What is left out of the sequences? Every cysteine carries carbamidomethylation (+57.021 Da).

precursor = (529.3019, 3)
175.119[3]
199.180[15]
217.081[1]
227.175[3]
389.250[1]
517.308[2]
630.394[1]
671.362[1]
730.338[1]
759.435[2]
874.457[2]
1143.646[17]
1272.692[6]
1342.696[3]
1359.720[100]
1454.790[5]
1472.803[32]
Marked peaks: {"y1": 175.119, "y3": 389.250, "y4": 517.308, "y5": 630.394, "y6": 759.435, "y7": 874.457, "y9": 1143.646, "y10": 1272.692, "y11": 1359.720, "y12": 1472.803, "b2": 227.175, "y11-NH3": 1342.696, "y11-H2O++": 671.362, "y12-H2O": 1454.790, "a2": 199.180, "internal SE": 217.081}
Top candidate: LLSELRDEIQTLR
Estimated probability: 0.99
Competing matches: n/a
Chemical formula: C68H120N20O23
Calculated mass: 1584.8835 Da
Precursor error: +0.2 ppm
Observed mass: 1584.884 Da

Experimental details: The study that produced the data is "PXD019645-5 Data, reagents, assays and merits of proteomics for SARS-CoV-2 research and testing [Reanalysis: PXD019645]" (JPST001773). Protease: trypsin. The mass spectrometer used for acquisition was Orbitrap Fusion Lumos.